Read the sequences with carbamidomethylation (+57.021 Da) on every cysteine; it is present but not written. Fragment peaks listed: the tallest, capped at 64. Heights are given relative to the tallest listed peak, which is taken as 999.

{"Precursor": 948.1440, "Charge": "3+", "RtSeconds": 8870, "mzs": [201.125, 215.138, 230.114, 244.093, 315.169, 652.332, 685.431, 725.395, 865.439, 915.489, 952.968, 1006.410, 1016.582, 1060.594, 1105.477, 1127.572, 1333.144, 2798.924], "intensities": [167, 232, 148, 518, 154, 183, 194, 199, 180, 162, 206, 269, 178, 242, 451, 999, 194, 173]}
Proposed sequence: AIGM[Oxidation]MHYDAVVLDLGLPDDDGVALLGR, probability 30%; or AIGMM[Oxidation]HYDAVVLDLGLPDDDGVALLGR, probability 30%
Neutral mass: 2841.410 Da
Peaks accounted for under the best match: y7 685.431, y9 915.489, b9 1006.410, b10 1105.477, y11 1127.572

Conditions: The sample under study is from Cupriavidus metallidurans CH34. Ultrasonication, ultracentrifugation into soluble and membrane fractions, SP3 digestion with trypsin/Lys-C, C18 cleanup; 180 min nanoLC gradient, Orbitrap Exploris 480 with FAIMS, label-free. Recorded for this sample: medium: Tris-buffered mineral salt medium with sodium gluconate. The sample was digested using trypsin. Mass spectrometer: Orbitrap Exploris 480. Fragmentation method: HCD.